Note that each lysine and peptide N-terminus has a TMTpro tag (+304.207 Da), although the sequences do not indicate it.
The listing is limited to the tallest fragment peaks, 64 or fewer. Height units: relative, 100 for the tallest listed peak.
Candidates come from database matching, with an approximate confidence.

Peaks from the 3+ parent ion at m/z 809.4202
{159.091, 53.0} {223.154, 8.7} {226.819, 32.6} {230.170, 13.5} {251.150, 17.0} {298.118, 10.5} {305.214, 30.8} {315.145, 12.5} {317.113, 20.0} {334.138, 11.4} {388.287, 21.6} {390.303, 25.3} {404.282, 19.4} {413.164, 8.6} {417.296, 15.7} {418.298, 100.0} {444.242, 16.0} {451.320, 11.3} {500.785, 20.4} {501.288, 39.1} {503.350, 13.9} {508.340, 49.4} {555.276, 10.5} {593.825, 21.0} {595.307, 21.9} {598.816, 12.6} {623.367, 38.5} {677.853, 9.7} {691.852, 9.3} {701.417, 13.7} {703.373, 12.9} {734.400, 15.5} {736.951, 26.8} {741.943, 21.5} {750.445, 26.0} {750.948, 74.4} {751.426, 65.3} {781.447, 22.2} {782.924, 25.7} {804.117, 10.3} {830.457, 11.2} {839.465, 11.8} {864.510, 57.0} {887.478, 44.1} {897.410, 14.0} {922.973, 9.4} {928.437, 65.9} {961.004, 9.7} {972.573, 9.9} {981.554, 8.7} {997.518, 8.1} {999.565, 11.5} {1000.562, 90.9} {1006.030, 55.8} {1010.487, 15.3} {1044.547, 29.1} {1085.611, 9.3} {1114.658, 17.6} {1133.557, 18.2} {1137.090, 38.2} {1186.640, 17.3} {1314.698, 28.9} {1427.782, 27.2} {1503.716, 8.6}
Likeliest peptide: YDRETLNWPMIGEQLTR
Estimated confidence: 0.60
Peak assignments:
immonium W: 159.091
whole tag: 305.214
y9: 1044.547
b14-H2O 2+: 1010.487
y6: 703.373
b7 2+: 598.816
b8 2+: 691.852

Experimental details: The sample was digested using trypsin. Instrument of acquisition: Orbitrap Fusion Lumos.